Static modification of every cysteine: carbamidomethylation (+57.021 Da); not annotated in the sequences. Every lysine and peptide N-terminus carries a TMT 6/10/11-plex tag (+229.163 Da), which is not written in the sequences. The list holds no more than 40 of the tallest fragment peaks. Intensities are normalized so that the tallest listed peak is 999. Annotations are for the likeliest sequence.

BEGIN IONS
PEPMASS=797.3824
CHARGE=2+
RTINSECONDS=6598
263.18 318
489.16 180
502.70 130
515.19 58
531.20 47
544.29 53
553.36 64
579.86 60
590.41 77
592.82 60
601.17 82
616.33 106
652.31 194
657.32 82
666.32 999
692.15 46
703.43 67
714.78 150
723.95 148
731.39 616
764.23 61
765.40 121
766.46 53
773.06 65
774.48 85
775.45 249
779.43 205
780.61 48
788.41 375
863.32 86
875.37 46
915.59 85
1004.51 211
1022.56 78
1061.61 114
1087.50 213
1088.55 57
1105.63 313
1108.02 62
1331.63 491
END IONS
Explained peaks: 263.18 is y2 +PF; 489.16 is y4 +PE; 590.41 is y5 +T; 863.32 is y8 +GSE; 515.19 is b2 +RE; 616.33 is b3 +T; 731.39 is b4 +D; 875.37 is b6 +GS; 1004.51 is b7 +E; 502.70 is b7²⁺; 1105.63 is b8 +T; 553.36 is b8²⁺; 1331.63 is b10 +PE; 666.32 is b10²⁺; 714.78 is b11²⁺ +P; 1087.50 is b8-H2O; 657.32 is b10-H2O²⁺; 703.43 is a4
Leading candidate: RETDGSETPEPF
Match confidence: confident
Also possible: none
Molecular formula: C65[13C]4H105N16[15N]O26
Calculated monoisotopic mass: 1592.7521 Da
Intensity explained: 64%
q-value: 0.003
Taxon: Rattus norvegicus
Measured neutral mass: 1592.750 Da
Specificity: one end was not made by the enzyme
Stretches of unproven order: R1-E2, G5-S6, P9-E10

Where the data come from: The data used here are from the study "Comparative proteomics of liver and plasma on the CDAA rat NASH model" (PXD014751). The sample was prepared from Rattus norvegicus. The sample: strain: Han Wistar (RjHan:WI); time: 12 weeks on diet; diet: CDAA and CSAA animals mixed in one TMT plex. Peptides were generated by digestion with trypsin. Acquired on Orbitrap Fusion Lumos with CID. Low-resolution MS/MS; allow 0.5 m/z on fragment masses.